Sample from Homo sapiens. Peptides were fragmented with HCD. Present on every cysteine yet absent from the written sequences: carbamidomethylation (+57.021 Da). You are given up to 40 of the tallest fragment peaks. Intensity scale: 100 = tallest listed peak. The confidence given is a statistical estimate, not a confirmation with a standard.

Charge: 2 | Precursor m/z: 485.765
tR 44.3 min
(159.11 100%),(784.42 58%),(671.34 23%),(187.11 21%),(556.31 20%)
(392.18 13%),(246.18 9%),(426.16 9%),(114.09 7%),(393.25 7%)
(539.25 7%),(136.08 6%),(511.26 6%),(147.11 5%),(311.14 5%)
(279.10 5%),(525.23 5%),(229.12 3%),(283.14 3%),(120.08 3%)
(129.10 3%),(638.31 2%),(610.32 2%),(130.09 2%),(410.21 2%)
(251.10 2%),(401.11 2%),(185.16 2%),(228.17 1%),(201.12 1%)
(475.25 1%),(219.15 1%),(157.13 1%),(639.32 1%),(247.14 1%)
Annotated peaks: y1 +K (147.11); y2 +V (246.18); y3 +F (393.25); y4 +Y (556.31); y5 +D (671.34); y6 +I (784.42); b2 +SV (187.11); y1-H2O (129.10); y1-NH3 (130.09); y2-H2O (228.17); a2 (159.11); internal ID-CO (201.12); internal FV-CO (219.15); internal ID (229.12); internal FV (247.14); internal DY-CO (251.10); internal DY (279.10); internal YF-CO (283.14); internal YF (311.14); internal IDY (392.18); internal YFV (410.21); internal DYF (426.16); internal DYFV (525.23); internal IDYF (539.25); imm(F) (120.08); imm(Y) (136.08)
Leading candidate: SVIDYFVK
Est. probability: 99%
Alternative assignments: -
Modifications: none
Monoisotopic mass: 969.5171 Da
Cleavages seen: 6 of 7
Protein's organism: Homo sapiens